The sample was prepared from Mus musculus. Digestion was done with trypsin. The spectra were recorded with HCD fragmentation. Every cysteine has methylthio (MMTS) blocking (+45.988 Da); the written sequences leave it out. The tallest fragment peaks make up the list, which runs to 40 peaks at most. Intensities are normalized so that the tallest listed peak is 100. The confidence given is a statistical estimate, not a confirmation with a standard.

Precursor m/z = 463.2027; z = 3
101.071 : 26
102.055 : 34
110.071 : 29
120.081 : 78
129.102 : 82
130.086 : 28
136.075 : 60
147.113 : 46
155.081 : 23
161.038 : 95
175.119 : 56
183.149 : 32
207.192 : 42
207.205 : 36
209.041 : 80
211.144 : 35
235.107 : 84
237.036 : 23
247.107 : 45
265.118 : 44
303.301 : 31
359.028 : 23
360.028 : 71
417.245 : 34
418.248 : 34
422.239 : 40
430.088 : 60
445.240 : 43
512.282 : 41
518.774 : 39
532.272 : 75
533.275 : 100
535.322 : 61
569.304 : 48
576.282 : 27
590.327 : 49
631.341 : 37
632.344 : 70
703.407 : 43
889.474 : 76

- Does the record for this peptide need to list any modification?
  No modification to report.

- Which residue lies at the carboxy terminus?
  K, that is, lysine.

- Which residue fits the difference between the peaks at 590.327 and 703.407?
  The spacing comes out at 113.080. That corresponds to leucine or isoleucine (L/I), residue mass 113.084.

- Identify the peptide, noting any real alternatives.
  * SCDFGEINSNKK: firm

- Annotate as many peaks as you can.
    102.055 imm E
  120.081 imm F
  129.102 y1-18
  130.086 y1-17
  147.113 y1
  209.041 a2
  237.036 b2
  445.240 y8^2
  518.774 y9^2
  576.282 y10^2
  590.327 y5
  703.407 y6
  889.474 y8